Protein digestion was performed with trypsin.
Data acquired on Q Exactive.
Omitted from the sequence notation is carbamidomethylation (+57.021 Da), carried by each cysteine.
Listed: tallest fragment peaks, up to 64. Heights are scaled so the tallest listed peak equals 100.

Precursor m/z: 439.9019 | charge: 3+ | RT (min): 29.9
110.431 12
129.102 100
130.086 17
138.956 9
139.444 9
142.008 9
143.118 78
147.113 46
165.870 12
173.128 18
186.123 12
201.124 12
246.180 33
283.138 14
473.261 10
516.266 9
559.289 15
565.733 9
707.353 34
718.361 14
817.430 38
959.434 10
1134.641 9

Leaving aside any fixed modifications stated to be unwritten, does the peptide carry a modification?
The answer is no.

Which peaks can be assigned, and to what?
147.113 y1 +K | 246.180 y2 +V | 718.361 y6 | 817.430 y7 +V | 473.261 y8^2+ +K | 559.289 y10^2+ +DG | 201.124 b2 +LS | 129.102 y1-H2O | 130.086 y1-NH3 | 173.128 a2

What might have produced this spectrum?
1. LSDGKVDVEEVK [99%]

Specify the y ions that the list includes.
y1, y2, y6, y7, y8 and y10.